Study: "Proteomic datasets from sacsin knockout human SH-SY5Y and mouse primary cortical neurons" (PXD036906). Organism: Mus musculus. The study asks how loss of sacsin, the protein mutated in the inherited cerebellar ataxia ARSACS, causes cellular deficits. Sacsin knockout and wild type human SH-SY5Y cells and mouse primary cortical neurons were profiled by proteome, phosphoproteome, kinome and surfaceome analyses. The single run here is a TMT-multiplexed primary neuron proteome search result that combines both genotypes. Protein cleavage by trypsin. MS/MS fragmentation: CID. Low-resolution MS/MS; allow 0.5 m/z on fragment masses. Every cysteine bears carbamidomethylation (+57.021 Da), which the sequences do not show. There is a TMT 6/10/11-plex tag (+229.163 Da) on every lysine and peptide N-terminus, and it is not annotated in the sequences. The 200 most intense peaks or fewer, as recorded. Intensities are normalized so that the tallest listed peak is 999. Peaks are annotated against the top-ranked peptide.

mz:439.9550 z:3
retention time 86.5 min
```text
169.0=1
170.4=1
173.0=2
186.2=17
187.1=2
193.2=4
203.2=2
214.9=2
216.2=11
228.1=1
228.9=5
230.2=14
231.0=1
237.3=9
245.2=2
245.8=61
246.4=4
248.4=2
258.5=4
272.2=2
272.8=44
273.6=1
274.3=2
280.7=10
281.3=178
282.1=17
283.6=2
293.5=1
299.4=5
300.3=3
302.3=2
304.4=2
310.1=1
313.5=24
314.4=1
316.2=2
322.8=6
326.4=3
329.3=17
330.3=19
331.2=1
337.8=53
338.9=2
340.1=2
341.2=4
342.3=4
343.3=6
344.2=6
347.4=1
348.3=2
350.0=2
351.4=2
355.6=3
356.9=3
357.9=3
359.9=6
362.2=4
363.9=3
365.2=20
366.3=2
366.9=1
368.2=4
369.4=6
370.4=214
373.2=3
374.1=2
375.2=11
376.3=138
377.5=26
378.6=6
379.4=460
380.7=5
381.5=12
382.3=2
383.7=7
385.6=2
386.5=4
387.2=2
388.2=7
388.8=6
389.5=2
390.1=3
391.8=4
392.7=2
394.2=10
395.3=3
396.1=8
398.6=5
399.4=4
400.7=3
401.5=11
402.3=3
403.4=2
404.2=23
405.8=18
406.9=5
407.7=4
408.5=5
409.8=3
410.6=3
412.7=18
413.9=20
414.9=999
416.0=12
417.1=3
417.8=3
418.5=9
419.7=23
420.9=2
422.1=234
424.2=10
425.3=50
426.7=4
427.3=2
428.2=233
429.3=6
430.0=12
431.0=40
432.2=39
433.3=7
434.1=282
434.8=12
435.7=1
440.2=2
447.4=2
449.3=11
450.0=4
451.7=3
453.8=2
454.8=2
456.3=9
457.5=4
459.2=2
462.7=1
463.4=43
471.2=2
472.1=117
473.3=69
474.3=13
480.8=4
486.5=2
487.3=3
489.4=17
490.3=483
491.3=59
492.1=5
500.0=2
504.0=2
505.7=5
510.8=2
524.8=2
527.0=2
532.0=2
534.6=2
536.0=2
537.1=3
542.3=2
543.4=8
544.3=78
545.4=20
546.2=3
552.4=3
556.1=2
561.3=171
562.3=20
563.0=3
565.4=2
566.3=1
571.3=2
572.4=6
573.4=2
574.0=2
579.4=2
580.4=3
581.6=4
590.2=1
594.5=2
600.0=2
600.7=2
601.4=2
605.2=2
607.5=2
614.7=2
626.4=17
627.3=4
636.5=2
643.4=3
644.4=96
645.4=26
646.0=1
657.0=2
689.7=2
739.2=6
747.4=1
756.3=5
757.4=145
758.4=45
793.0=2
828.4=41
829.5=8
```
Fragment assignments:
* 376.3 = y1+
* 490.3 = y2+
* 245.8 = y2++
* 561.3 = y3+
* 281.3 = y3++
* 337.8 = y4++
* 644.4 = b4+
* 757.4 = b5+
* 379.4 = b5++
* 828.4 = b6+
* 414.9 = b6++
* 544.3 = y3-NH3+
* 370.4 = b5-H2O++
* 428.2 = a2+
* 472.1 = b7++ or y2-H2O+
* 434.1 = precursor-H2O+++
* 377.5 = y1+ isotope
* 491.3 = y2+ isotope
* 545.4 = y3-NH3+ isotope
* 562.3 = y3+ isotope
* 645.4 = b4+ isotope
* 758.4 = b5+ isotope
* 829.5 = b6+ isotope
Best hit: IISTLANK, firm, 99%
Modified residues: only the fixed ones | Formula: C54[13C]8H110N12[15N]2O16 | Calculated monoisotopic mass: 1316.8433 Da | Matched intensity: 74% | Backbone bonds with an ion: 4 of 7 | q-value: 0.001 | Protein: FSD1-like protein (Fsd1l, Q8BYN5) | Protein's organism: Mus musculus | Order taken from the database: I1-T4